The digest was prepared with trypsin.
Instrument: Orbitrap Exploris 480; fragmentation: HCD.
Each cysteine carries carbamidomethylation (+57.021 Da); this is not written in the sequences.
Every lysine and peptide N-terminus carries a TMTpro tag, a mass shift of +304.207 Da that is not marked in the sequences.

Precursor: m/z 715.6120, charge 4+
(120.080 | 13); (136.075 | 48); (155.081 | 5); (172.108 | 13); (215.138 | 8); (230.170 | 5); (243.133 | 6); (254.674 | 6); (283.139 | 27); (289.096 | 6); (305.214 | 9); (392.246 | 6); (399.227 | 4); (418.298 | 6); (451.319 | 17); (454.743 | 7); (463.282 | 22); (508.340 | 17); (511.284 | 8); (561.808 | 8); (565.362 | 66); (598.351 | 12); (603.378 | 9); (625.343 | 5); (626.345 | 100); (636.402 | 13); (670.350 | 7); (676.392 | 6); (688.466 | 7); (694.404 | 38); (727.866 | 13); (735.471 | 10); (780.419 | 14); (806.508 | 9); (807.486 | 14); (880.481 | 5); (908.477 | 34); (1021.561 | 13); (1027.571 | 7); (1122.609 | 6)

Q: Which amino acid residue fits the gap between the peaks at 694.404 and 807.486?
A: Subtraction gives 113.082, which matches the residue mass of leucine or isoleucine (L/I) (113.084).

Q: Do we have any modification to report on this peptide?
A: No, nothing to report.

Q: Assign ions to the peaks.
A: 626.345 (b3); 565.362 (y3); 136.075 (immonium Y); 694.404 (y4); 908.477 (b6); 283.139 (PGQ internal); 463.282 (b2); 451.319 (y1); 508.340 (y2); 807.486 (y5); 780.419 (b5); 120.080 (immonium F); 1021.561 (b7); 598.351 (a3); 305.214 (tag ion); 215.138 (IT internal); 1027.571 (y7); 1122.609 (b8); 676.392 (y4-18); 243.133 (LE internal); 254.674 (y2^2); 289.096 (CAG internal); 392.246 (b1); 155.081 (PG internal); 880.481 (a6)

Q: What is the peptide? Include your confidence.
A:
  SAYPGQITSNMFCAGYLEGGK: very high

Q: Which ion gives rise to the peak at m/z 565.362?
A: Assignment for m/z 565.362: y3, i.e. the last 3 residues (GGK), charge 1+.

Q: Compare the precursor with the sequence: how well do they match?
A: Expected m/z 715.6130; deviation -1.4 ppm.

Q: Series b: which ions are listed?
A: b1, b2, b3, b5, b6, b7 and b8.